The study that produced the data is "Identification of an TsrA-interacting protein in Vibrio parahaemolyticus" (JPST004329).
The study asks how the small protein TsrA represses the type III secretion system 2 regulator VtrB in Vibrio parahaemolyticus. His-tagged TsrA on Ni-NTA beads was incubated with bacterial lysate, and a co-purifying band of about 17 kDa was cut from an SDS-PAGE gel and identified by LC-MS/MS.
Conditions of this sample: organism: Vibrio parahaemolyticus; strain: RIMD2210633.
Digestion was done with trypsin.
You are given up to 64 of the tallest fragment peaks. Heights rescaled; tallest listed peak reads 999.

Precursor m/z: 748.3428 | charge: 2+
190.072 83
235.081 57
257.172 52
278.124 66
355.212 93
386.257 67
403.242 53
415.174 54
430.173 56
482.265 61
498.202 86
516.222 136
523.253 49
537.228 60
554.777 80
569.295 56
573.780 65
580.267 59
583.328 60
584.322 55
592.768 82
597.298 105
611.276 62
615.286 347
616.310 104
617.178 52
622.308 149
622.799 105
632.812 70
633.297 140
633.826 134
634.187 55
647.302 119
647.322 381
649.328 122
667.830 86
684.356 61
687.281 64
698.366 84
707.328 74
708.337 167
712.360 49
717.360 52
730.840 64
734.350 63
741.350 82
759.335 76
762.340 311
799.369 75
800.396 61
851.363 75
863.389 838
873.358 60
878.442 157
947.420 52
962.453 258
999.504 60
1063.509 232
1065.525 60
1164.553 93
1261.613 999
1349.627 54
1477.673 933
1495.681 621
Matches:
* M(+15.99)SPTTVTDPM(+15.99)QQK: 0.99
Formula: C60H102N16O24S2
Theoretical neutral mass: 1494.6694 Da
Precursor error: +1.1 ppm
Explained intensity: 53%
Bonds covered: 7 of 12
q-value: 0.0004
Observed mass: 1494.671 Da
Assignments: 516.222 = b5-H2O | 523.253 = y9-H2O^2+ | 569.295 = b6-CH4SO | 573.780 = y10-H2O^2+ | 615.286 = b6-H2O | 622.308 = y11-H2O^2+ | 622.799 = y11-NH3^2+ | 633.297 = b6 | 647.322 = y5 | 734.350 = b7 | 762.340 = y6 | 863.389 = y7 | 962.453 = y8 | 999.504 = y9-CH4SO | 1063.509 = y9 | 1164.553 = y10 | 1261.613 = y11 | 1495.681 = parent